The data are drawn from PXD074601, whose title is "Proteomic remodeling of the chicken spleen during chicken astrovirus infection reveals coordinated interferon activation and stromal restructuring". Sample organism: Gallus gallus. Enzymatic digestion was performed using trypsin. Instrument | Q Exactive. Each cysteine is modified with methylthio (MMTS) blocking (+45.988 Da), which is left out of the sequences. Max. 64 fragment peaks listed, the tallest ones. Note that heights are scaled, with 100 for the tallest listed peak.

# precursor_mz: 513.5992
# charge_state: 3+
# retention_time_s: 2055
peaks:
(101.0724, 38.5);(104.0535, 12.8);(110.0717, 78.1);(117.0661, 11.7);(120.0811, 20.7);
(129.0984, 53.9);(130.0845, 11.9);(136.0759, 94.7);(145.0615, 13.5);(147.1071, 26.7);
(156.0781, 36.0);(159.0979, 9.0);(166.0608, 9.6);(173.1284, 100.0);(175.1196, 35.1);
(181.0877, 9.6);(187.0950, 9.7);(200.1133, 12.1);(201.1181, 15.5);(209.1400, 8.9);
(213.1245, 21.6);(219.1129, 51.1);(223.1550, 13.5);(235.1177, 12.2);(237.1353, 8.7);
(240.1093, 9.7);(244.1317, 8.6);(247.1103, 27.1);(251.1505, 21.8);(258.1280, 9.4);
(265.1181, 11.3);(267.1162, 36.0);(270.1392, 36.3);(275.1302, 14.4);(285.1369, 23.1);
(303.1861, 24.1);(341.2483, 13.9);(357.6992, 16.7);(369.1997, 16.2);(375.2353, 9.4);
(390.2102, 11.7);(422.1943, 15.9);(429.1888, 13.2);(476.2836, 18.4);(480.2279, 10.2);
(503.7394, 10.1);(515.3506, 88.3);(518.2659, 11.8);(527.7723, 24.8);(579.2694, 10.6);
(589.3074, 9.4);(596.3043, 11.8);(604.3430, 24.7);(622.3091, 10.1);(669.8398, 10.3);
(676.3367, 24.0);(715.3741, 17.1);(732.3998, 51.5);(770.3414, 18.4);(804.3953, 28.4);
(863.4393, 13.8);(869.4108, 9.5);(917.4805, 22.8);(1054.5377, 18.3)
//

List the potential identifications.
SIFHHIQSAQSQR
Confidence in the match: secure
Alternatives: none close

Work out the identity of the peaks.
- 101.07: Q immonium
- 110.07: H immonium
- 120.08: F immonium
- 173.13: a2
- 175.12: y1
- 187.10: y3-NH3 2+
- 390.21: y3
- 422.19: internal FHH
- 518.27: y4
- 527.77: y9 2+
- 589.31: y5
- 596.30: y10 2+
- 622.31: b5
- 669.84: y11 2+
- 676.34: y6
- 804.40: y7
- 863.44: b7
- 917.48: y8
- 1054.54: y9

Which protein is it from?
Thyroid hormone receptor associated protein 3 (THRAP3, F1NY54), residues 621 to 633 (not unique: other genes encoding it, 1).

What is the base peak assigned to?
Peak m/z 173.1284 -> a2: the first 2 residues (SI), charge 1+, minus CO.